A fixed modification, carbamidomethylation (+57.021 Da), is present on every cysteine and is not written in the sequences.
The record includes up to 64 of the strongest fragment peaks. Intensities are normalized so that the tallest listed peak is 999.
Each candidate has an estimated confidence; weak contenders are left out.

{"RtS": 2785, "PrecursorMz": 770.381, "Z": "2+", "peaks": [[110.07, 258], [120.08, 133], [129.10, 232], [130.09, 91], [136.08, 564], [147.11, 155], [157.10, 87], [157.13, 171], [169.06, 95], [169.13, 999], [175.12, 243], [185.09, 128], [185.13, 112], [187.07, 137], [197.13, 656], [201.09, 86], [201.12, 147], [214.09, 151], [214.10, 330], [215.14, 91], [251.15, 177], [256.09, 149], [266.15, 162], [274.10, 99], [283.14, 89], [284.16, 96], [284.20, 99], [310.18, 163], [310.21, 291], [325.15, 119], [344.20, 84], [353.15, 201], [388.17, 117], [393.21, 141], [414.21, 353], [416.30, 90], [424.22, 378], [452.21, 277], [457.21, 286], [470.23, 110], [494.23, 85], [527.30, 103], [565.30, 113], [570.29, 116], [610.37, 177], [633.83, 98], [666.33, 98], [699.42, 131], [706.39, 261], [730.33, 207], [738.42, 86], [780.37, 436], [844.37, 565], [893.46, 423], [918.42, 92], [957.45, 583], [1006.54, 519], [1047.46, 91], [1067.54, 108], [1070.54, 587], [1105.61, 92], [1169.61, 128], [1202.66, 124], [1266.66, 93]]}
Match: EGSPVLLNCLM[Oxidation]YK (99%)
Modifications: oxidation on M11
Calculated mass: 1538.7473 Da
Share of listed intensity explained: 55%
Bonds covered: 11 of 12
Observed mass: 1538.747 Da
Order not fixed by the main ion series: E1-G2
Ion assignments: 129.10 y1-H2O; 130.09 y1-NH3; 136.08 imm. Y; 147.11 y1; 169.06 b2-H2O; 187.07 b2; 256.09 b3-H2O; 266.15 internal SPV-H2O; 274.10 b3; 284.16 internal SPV; 310.18 y2; 310.21 internal PVL; 353.15 b4-H2O; 388.17 internal LNC; 393.21 y3-CH4SO; 452.21 b5-H2O; 457.21 y3; 470.23 b5; 565.30 b6-H2O; 570.29 y4; 633.83 y10^2; 666.33 y5-CH4SO; 730.33 y5; 780.37 y6-CH4SO; 844.37 y6; 893.46 y7-CH4SO; 957.45 y7; 1006.54 y8-CH4SO; 1070.54 y8; 1105.61 y9-CH4SO; 1169.61 y9; 1202.66 y10-CH4SO; 1266.66 y10

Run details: Sample conditions: material: SDS-PAGE gel band of immunoprecipitate; treatment: immunoprecipitation with monoclonal antibody; extract: antibody pull-down, in-gel digest. Proteins were cut into peptides with trypsin. Dissociation method: HCD.